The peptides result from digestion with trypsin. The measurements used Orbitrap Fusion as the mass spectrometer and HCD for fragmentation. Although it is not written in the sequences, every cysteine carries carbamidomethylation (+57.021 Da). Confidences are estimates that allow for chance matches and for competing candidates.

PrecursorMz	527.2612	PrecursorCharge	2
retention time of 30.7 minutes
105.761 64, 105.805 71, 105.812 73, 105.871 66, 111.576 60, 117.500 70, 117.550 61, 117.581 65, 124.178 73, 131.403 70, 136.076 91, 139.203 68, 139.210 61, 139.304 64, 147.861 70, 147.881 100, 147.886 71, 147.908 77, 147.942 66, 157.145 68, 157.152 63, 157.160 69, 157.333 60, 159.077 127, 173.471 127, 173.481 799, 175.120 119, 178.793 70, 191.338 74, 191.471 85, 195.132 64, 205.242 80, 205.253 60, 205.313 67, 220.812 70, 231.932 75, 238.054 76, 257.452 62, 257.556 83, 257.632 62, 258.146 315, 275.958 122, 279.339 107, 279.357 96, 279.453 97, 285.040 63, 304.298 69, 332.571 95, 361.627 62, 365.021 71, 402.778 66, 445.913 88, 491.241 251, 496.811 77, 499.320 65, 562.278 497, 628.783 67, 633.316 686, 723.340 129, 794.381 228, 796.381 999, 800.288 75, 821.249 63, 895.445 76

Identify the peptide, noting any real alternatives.
TGVYAAGCVR
Conf.: 0.99

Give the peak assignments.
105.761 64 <unassigned>, 105.805 71 <unassigned>, 105.812 73 <unassigned>, 105.871 66 <unassigned>, 111.576 60 <unassigned>, 117.500 70 <unassigned>, 117.550 61 <unassigned>, 117.581 65 <unassigned>, 124.178 73 <unassigned>, 131.403 70 <unassigned>, 136.076 91 <Y immonium>, 139.203 68 <unassigned>, 139.210 61 <unassigned>, 139.304 64 <unassigned>, 147.861 70 <unassigned>, 147.881 100 <unassigned>, 147.886 71 <unassigned>, 147.908 77 <unassigned>, 147.942 66 <unassigned>, 157.145 68 <unassigned>, 157.152 63 <unassigned>, 157.160 69 <unassigned>, 157.333 60 <unassigned>, 159.077 127 <b2>, 173.471 127 <unassigned>, 173.481 799 <unassigned>, 175.120 119 <y1>, 178.793 70 <unassigned>, 191.338 74 <unassigned>, 191.471 85 <unassigned>, 195.132 64 <unassigned>, 205.242 80 <unassigned>, 205.253 60 <unassigned>, 205.313 67 <unassigned>, 220.812 70 <unassigned>, 231.932 75 <unassigned>, 238.054 76 <unassigned>, 257.452 62 <unassigned>, 257.556 83 <unassigned>, 257.632 62 <unassigned>, 258.146 315 <b3>, 275.958 122 <unassigned>, 279.339 107 <unassigned>, 279.357 96 <unassigned>, 279.453 97 <unassigned>, 285.040 63 <unassigned>, 304.298 69 <unassigned>, 332.571 95 <unassigned>, 361.627 62 <unassigned>, 365.021 71 <unassigned>, 402.778 66 <unassigned>, 445.913 88 <unassigned>, 491.241 251 <y4>, 496.811 77 <unassigned>, 499.320 65 <unassigned>, 562.278 497 <y5>, 628.783 67 <unassigned>, 633.316 686 <y6>, 723.340 129 <unassigned>, 794.381 228 <unassigned>, 796.381 999 <y7>, 800.288 75 <unassigned>, 821.249 63 <unassigned>, 895.445 76 <y8>